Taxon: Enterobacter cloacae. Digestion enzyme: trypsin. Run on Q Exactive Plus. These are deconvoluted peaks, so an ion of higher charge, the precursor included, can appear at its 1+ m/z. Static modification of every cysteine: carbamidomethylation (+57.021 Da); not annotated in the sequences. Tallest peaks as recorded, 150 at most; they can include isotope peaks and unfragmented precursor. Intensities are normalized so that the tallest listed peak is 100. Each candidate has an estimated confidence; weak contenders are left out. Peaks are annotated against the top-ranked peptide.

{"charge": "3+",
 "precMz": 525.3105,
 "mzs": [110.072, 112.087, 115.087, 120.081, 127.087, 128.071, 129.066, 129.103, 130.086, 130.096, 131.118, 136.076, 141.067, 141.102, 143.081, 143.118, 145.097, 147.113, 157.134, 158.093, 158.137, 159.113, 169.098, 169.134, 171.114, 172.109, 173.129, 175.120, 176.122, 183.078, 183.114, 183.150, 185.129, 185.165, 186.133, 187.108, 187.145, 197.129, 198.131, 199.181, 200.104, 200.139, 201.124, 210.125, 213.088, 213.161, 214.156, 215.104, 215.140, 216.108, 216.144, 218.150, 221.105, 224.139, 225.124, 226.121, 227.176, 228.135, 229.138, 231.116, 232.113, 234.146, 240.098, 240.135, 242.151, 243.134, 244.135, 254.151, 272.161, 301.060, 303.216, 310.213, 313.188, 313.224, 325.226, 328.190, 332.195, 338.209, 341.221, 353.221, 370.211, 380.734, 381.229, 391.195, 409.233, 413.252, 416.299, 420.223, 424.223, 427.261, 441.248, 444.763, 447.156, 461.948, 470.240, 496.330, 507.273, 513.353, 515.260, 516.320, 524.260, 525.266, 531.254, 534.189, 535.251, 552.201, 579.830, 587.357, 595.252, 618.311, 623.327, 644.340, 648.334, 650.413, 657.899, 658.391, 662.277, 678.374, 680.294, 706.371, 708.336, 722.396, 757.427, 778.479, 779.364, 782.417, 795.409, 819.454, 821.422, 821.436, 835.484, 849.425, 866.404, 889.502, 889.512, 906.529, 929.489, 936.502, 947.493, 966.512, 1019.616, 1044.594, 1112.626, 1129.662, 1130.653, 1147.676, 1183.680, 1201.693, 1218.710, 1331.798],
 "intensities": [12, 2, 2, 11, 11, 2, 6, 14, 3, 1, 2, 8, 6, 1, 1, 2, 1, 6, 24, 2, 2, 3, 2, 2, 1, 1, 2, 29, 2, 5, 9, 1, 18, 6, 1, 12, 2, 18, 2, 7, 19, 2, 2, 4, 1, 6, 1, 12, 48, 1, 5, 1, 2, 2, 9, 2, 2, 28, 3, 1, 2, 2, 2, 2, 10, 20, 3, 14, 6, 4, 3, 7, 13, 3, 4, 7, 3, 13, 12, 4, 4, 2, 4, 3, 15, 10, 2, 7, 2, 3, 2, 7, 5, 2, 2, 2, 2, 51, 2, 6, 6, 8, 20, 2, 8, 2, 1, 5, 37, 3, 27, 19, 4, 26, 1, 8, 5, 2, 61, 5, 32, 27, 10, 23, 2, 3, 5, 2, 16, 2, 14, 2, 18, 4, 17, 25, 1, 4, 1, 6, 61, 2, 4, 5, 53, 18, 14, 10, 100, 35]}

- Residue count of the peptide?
  A total of 13 residues.

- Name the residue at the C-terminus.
  It is arginine (R).

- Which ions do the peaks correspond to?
  m/z 175.120: y1
m/z 303.216: y2
m/z 416.299: y3
m/z 513.353: y4
m/z 650.413: y5
m/z 778.479: y6
m/z 906.529: y7
m/z 1019.616: y8
m/z 1147.676: y9
m/z 1218.710: y10
m/z 1331.798: y11
m/z 243.134: b2
m/z 427.261: b4
m/z 158.093: y1-NH3
m/z 200.139: y3-NH3(2+)
m/z 496.330: y4-NH3
m/z 381.229: y6-NH3(2+)
m/z 889.502: y7-NH3
m/z 1130.653: y9-NH3
m/z 1201.693: y10-NH3
m/z 225.124: b2-H2O
m/z 338.209: b3-H2O
m/z 215.140: a2
m/z 157.134: internal IA-CO
m/z 172.109: internal AQ-CO
m/z 185.129: internal IA
m/z 199.181: internal LI-CO
m/z 200.104: internal AQ
m/z 214.156: internal QL-CO
m/z 227.176: internal LI
m/z 242.151: internal QL
m/z 313.188: internal IAQ
m/z 370.211: internal QLQ
m/z 441.248: internal AQLQ
m/z 507.273: internal LQQH
m/z 110.072: Imm-H
m/z 112.087: Imm-R-NH3
m/z 158.137: internal IA-CO+i
m/z 176.122: y1+i
m/z 186.133: internal IA+i
m/z 216.144: a2+i
m/z 244.135: b2+i

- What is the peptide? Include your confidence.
  ELIAQLQQHPLKR
Est. probability: 99%
Alternatives: nothing close

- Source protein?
  L-seryl-tRNA(Sec) selenium transferase (selA, A0A7H8UCV8), residues 309 to 321.